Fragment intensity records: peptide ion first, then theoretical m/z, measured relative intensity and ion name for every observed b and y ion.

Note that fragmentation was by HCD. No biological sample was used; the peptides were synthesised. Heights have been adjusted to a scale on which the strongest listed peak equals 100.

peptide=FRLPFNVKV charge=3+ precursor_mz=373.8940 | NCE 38
304.18 -- 100 b2
417.26 -- 79 b3
246.18 -- 33 y2
345.25 -- 4 y3
459.29 -- 4 y4
661.38 -- 3 b5
118.09 -- 2 y1
152.59 -- 2 b2++
209.13 -- 2 b3++
514.31 -- 2 b4
775.42 -- 2 b6

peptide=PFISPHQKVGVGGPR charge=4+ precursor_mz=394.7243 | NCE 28
386.21 -- 100 y4
517.80 -- 55 y10++
542.30 -- 42 y6
609.84 -- 41 y12++
566.32 -- 30 y11++
377.88 -- 24 y11+++
245.13 -- 17 b2
345.53 -- 16 b9+++
406.89 -- 14 y12+++
493.61 -- 14 y14+++
641.37 -- 14 y7
769.47 -- 11 y8
329.19 -- 10 y3
897.53 -- 10 y9
272.17 -- 9 y2
445.24 -- 9 b4
485.28 -- 9 y5
444.59 -- 7 y13+++
666.38 -- 7 y13++
449.27 -- 6 y9++
175.12 -- 5 y1
358.21 -- 4 b3
468.26 -- 4 b8++
546.30 -- 4 b10++
136.59 -- 3 y2++
165.10 -- 3 y3++
243.15 -- 3 y5++
340.18 -- 3 b6++
385.24 -- 3 y8++
193.61 -- 2 y4++
397.56 -- 2 b11+++
404.21 -- 2 b7++
1034.59 -- 2 y10
257.16 -- 1 y8+++
364.54 -- 1 b10+++

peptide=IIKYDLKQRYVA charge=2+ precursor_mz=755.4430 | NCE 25
710.92 -- 100 b11++
642.36 -- 90 y10++
1155.62 -- 40 y9
661.39 -- 20 b10++
698.90 -- 20 y11++
746.44 -- 20 b6
992.55 -- 20 y8
633.36 -- 10 b5
636.35 -- 10 y5
764.44 -- 10 y6
877.53 -- 10 y7
1283.71 -- 10 y10

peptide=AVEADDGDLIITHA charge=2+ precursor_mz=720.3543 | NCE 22
635.30 -- 100 y12++
171.11 -- 89 b2
441.25 -- 89 y4
1140.55 -- 81 y11
1069.52 -- 63 y10
300.16 -- 58 b3
1269.60 -- 54 y12
554.33 -- 36 y5
954.49 -- 34 y9
839.46 -- 32 y8
328.16 -- 30 y3
371.19 -- 27 b4
667.41 -- 25 y6
999.46 -- 23 b10
486.22 -- 20 b5
675.83 -- 18 b13++
601.25 -- 17 b6
684.84 -- 17 y13++
886.38 -- 13 b9
782.44 -- 11 y7
227.11 -- 10 y2
773.29 -- 9 b8
570.78 -- 7 y11++
1112.55 -- 6 b11

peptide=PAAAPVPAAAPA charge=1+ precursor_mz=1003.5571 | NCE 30
311.17 -- 100 b4
507.29 -- 84 b6
240.13 -- 43 b3
497.27 -- 36 y6
817.46 -- 28 b10
408.22 -- 19 b5
746.42 -- 19 b9
187.11 -- 16 y2
675.38 -- 11 b8
693.39 -- 10 y8
169.10 -- 7 b2
604.35 -- 7 b7

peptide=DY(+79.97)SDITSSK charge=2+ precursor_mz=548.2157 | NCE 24
737.37 -- 100 y7
359.06 -- 68 b2
422.22 -- 61 y4
561.12 -- 31 b4
321.18 -- 28 y3
650.34 -- 24 y6
535.31 -- 17 y5
446.10 -- 12 b3
234.14 -- 11 y2
674.21 -- 11 b5
147.11 -- 6 y1
775.25 -- 6 b6
980.40 -- 4 y8
490.70 -- 3 y8++
862.29 -- 1 b7

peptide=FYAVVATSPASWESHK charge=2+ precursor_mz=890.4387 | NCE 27
1200.56 -- 100 y11
382.18 -- 86 b3
941.45 -- 72 y8
1299.63 -- 72 y12
1129.53 -- 67 y10
481.24 -- 53 b4
1028.48 -- 47 y9
311.14 -- 34 b2
580.31 -- 16 b5
735.37 -- 15 y14++
651.35 -- 12 b6
1398.70 -- 12 y13
699.85 -- 11 y13++
1469.74 -- 11 y14
650.32 -- 9 y12++
371.20 -- 7 y3
773.36 -- 7 y6
500.25 -- 5 y4
600.79 -- 5 y11++
686.33 -- 5 y5
752.40 -- 5 b7
816.90 -- 5 y15++
147.11 -- 3 y1
284.17 -- 3 y2
839.43 -- 3 b8
844.39 -- 3 y7

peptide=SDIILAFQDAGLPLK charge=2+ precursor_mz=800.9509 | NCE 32
316.15 -- 100 b3
357.25 -- 90 y3
1059.58 -- 79 y10
1172.67 -- 63 y11
988.55 -- 57 y9
429.23 -- 47 b4
598.39 -- 25 y6
713.42 -- 17 y7
147.11 -- 15 y1
527.36 -- 14 y5
841.48 -- 14 y8
1285.75 -- 14 y12
203.07 -- 12 b2
542.32 -- 11 b5
613.36 -- 10 b6
470.33 -- 9 y4
260.20 -- 4 y2
760.42 -- 2 b7
1003.51 -- 2 b9

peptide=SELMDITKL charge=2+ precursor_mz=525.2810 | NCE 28
833.48 -- 100 y7
217.08 -- 97 b2
720.40 -- 63 y6
589.36 -- 41 y5
330.17 -- 35 b3
260.20 -- 16 y2
361.24 -- 16 y3
417.24 -- 10 y7++
461.21 -- 10 b4
474.33 -- 10 y4
132.10 -- 8 y1
576.23 -- 6 b5
790.37 -- 5 b7
918.46 -- 4 b8
689.32 -- 3 b6
962.52 -- 3 y8
459.73 -- 2 b8++
360.70 -- 1 y6++

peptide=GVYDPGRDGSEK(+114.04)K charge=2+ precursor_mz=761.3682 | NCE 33
544.28 -- 100 y9++
1087.55 -- 27 y9
389.25 -- 12 y2
1133.49 -- 10 b11
683.32 -- 7 y11++
732.86 -- 6 y12++
147.11 -- 5 y1
157.10 -- 5 b2
1202.58 -- 5 y10
601.79 -- 4 y10++
662.35 -- 4 y5
860.39 -- 4 b8
1365.64 -- 3 y11
320.16 -- 2 b3
435.19 -- 2 b4
990.50 -- 2 y8
1375.62 -- 2 b12
495.75 -- 1 y8++
688.32 -- 1 b12++
777.37 -- 1 y6
1004.44 -- 1 b10

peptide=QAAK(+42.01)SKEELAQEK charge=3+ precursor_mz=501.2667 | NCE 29
651.85 -- 100 y11++
531.28 -- 99 y9++
475.25 -- 70 y4
616.33 -- 66 y10++
846.42 -- 49 y7
588.34 -- 43 y5
717.38 -- 43 y6
687.37 -- 33 y12++
147.11 -- 27 y1
271.14 -- 22 b3
276.16 -- 21 y2
487.76 -- 21 y8++
404.21 -- 16 y3
200.10 -- 13 b2
294.67 -- 8 y5++
1061.55 -- 8 y9
441.25 -- 3 b4
678.34 -- 3 b12++
974.52 -- 3 y8